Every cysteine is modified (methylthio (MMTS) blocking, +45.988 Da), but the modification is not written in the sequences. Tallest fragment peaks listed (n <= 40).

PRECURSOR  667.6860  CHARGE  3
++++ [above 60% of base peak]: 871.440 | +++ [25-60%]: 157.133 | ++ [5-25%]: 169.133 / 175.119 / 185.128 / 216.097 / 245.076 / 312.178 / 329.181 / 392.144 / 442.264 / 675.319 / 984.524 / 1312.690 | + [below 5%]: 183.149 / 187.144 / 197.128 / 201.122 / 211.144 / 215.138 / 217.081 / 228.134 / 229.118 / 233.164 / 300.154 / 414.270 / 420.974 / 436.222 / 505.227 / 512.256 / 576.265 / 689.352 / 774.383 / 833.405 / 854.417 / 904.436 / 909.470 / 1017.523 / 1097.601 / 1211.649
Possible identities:
#1 AIDEFITNLIPVYAEHR, firm
Molecular formula: C92H141N23O27
Calculated monoisotopic mass: 2000.0367 Da
Precursor error: -0.3 ppm
Intensity explained: 95%
Bond coverage: 13 of 16
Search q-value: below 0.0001
Protein: ISWI one complex protein 2 (IOC2, Q12072)
Residues: 334-350
Precursor neutral mass: 2000.036 Da
Ion assignments:
* 157.133 = a2
* 169.133 = internal PV-CO
* 175.119 = y1
* 183.149 = internal IP-CO
* 185.128 = b2
* 187.144 = internal IT-CO
* 197.128 = internal PV
* 201.122 = internal ID-CO
* 211.144 = internal IP
* 215.138 = internal IT
* 216.097 = internal TN
* 217.081 = internal DE-CO
* 228.134 = internal NL
* 229.118 = internal ID
* 245.076 = internal DE
* 300.154 = b3
* 312.178 = y2
* 329.181 = internal ITN
* 392.144 = internal DEF
* 436.222 = y7^2
* 442.264 = internal ITNL
* 505.227 = internal IDEF
* 512.256 = y4
* 576.265 = b5
* 675.319 = y5
* 689.352 = b6
* 774.383 = y6
* 854.417 = y7-NH3
* 871.440 = y7
* 904.436 = b8
* 984.524 = y8
* 1017.523 = b9
* 1097.601 = y9
* 1211.649 = y10
* 1312.690 = y11

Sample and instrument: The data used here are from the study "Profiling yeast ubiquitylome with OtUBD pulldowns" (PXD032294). Taxonomy: Saccharomyces cerevisiae. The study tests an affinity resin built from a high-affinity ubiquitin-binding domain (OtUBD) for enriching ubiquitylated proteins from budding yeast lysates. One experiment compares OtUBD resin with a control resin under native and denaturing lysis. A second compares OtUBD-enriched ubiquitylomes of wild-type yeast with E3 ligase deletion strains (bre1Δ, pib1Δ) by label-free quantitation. Sample conditions: material: whole cell lysate, affinity pulldown eluate; medium: YPD; time: mid-exponential phase. The protein sample was treated with trypsin for digestion. Instrument used: Q Exactive.